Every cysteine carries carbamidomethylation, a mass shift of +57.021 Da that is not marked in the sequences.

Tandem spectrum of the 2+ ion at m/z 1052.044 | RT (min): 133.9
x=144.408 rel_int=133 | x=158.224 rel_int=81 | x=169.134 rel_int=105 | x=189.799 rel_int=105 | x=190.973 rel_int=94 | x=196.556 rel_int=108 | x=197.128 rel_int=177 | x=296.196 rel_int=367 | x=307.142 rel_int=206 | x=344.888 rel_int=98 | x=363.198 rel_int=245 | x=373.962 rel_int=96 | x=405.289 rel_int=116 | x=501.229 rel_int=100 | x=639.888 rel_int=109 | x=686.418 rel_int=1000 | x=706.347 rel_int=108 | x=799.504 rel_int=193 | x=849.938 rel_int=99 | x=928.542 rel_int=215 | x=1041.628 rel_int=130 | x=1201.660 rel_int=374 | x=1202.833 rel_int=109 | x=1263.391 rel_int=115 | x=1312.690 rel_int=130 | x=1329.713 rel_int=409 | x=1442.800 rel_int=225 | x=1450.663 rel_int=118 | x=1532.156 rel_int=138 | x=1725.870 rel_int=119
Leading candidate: SSVSGDQLQCLEIPILSTR (confidence 90%)
Modified residues: only the fixed ones
Chemical formula: C88H151N25O32S
Calculated monoisotopic mass: 2102.0678 Da
Matched intensity: 54%
Peptide ends: one end was not made by the enzyme
Order not shown by the fragments: S1-Q7, P14-L16, S17-R19
Interpreted peaks: 363.198 y3, 686.418 y6, 799.504 y7, 928.542 y8, 1041.628 y9, 1201.660 y10, 1329.713 y11, 1442.800 y12, 1312.690 y11-NH3, 1725.870 y15-NH3

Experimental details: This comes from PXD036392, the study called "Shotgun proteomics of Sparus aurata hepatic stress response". Sample species: Sparus aurata. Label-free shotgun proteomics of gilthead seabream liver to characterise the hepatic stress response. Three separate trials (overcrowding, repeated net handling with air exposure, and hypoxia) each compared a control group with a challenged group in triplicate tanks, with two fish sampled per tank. Sample conditions: material: liver; trial: net handling; time: 45 days. The proteins had been digested by trypsin. Note that the instrument was Q Exactive.